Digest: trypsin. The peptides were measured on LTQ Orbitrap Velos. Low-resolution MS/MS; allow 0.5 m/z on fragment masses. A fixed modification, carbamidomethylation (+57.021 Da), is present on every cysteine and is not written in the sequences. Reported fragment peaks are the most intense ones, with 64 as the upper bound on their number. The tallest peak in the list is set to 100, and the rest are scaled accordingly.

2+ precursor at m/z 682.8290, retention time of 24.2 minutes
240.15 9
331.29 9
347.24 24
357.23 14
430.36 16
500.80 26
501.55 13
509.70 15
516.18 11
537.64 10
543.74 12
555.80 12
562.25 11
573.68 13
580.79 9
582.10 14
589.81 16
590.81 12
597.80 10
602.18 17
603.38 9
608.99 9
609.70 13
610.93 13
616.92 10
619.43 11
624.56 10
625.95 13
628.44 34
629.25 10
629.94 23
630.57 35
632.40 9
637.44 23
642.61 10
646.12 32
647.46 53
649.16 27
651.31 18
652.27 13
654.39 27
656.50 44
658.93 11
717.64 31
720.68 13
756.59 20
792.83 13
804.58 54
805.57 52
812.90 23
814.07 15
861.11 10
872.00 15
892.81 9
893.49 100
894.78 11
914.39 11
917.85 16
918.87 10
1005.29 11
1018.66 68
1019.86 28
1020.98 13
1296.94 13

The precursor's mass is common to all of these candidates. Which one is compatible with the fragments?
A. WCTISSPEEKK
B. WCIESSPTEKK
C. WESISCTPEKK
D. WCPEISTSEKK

It's A: WCTISSPEEKK.

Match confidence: confident
Peak identities:
630.57  y5
717.64  y6
804.58  y7
917.85  y8
1018.66  y9
347.24  b2
430.36  b3-H2O
918.87  y8 13C
1019.86  y9 13C